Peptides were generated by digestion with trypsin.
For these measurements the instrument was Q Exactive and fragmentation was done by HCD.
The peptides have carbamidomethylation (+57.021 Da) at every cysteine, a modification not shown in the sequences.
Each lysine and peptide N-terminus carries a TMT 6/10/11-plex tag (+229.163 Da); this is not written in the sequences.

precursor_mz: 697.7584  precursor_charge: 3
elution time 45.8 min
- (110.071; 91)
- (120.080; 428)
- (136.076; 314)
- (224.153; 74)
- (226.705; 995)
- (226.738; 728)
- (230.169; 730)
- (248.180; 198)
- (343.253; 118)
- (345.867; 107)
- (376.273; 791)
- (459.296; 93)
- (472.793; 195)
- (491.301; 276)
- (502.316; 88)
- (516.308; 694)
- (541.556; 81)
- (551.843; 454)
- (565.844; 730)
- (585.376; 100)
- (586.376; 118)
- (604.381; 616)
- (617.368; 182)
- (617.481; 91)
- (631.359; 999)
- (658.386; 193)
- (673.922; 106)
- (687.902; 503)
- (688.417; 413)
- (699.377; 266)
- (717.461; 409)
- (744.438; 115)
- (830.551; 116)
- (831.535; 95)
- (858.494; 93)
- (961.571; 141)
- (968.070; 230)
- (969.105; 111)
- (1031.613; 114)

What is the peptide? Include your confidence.
DKLESVMLILDK (confident, 99%)

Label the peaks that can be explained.
y1 +K = 376.273 | y2 +D = 491.301 | y3 +L = 604.381 | y4 +I = 717.461 | y5 +L = 830.551 | y6 +M = 961.571 | b4++ = 472.793 | b5 +S = 1031.613 | b5++ = 516.308 | b6++ +V = 565.844 | b7++ +M = 631.359 | b8++ +L = 687.902 | b9++ +I = 744.438 | b11++ +LD = 858.494 | y3-H2O = 586.376 | cleaved tag = 230.169

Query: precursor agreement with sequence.
From the calculated m/z, 697.7616, an error of -4.6 ppm follows.

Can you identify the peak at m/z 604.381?
The ion at m/z 604.381 is y3, corresponding to the last 3 residues (LDK), charge 1+.

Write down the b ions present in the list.
b4, b5, b6, b7, b8, b9 and b11.

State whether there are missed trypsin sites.
1, namely after K2.